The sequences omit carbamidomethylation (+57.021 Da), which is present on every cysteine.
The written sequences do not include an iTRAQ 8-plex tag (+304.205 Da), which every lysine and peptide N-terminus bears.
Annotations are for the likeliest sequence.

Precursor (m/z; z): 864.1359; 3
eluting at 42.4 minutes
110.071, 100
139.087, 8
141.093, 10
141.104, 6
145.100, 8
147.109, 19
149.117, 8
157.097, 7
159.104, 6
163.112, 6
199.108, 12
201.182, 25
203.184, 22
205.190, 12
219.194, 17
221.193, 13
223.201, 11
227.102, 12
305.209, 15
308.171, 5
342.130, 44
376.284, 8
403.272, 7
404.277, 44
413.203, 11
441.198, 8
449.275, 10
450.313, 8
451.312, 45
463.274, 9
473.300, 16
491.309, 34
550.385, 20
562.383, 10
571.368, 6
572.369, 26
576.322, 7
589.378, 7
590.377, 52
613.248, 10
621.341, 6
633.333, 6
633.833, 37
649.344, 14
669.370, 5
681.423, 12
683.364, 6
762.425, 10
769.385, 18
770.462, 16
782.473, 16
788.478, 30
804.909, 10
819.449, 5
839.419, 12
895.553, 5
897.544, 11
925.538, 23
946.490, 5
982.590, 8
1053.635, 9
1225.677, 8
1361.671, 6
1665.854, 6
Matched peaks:
mz,ion
451.312,y1+
550.385,y2+
681.423,y3+
782.473,y4+
895.553,y5+
982.590,y6+
1053.635,y7+
1225.677,y9+
1665.854,y13+
404.277,b1+
491.309,b2+
590.377,b3+
788.478,b5+
925.538,b6+
463.274,b6++
576.322,b8++
633.833,b9++
683.364,b10++
769.385,b12++
804.909,b13++
473.300,b2-H2O+
572.369,b3-H2O+
770.462,b5-H2O+
839.419,b14-H2O++
946.490,b16-H2O++
376.284,a1+
562.383,a3+
897.544,a6+
157.097,internal VG
199.108,internal PT
227.102,internal PE
342.130,internal PED
441.198,internal PEDV
110.071,H immonium
305.209,tag ion
Suggested sequence: VSVPTHPEDVGDASLTMVK
Confidence: 0.99
PTMs: only the fixed ones
Molecular formula: C99[13C]14H188N28[15N]2O36S
Share of listed intensity explained: 71%
Cleavages seen: 15 of 18
Precursor neutral mass: 2589.386 Da

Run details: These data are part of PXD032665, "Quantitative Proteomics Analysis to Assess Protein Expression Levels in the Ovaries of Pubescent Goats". The sample material stems from Capra hircus. The sample: strain: Anhui white goat; material: ovary; itraq mix: prepubertal and pubertal ovaries. Protease: trypsin. Instrument of acquisition: Q Exactive HF.